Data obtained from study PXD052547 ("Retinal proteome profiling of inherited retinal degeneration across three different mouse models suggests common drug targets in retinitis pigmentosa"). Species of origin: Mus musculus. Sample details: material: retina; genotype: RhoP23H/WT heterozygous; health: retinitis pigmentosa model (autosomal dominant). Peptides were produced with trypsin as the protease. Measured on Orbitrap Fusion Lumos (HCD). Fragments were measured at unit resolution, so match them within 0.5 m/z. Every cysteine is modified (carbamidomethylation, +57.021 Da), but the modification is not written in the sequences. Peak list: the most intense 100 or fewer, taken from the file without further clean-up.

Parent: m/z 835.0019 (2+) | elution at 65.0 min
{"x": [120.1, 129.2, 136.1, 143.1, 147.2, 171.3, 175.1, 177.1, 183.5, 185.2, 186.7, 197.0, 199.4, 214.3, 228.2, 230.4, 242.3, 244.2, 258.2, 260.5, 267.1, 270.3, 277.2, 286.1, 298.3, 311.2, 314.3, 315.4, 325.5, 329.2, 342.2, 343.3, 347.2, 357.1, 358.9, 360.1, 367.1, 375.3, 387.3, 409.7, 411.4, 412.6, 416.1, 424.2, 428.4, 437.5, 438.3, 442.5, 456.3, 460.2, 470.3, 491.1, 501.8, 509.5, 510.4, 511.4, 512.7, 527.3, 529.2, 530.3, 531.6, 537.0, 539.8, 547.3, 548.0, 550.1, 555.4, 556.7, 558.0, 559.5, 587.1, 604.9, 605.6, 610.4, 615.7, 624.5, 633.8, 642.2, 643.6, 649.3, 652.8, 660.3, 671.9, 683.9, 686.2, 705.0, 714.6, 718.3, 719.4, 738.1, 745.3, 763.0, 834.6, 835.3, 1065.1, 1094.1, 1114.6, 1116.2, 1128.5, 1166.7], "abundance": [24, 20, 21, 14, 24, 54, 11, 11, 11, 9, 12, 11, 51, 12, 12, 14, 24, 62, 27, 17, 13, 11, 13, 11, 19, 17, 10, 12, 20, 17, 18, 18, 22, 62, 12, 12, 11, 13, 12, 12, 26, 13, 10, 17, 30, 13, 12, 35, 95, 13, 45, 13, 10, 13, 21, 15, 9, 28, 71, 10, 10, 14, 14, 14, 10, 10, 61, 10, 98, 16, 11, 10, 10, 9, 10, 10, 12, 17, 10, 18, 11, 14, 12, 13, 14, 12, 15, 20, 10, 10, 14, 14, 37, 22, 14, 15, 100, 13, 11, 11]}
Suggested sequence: QTVLSSAVQLLSVVPK
Probability correct: 30%
Assigned peaks: 147.2 y_1 +K; 244.2 y_2 +P; 230.4 b_2 +QT; 329.2 b_3 +V; 129.2 y_1-H2O; 311.2 b_3-H2O; 424.2 b_4-H2O or y_4-H2O; 529.2 y_5 or b_5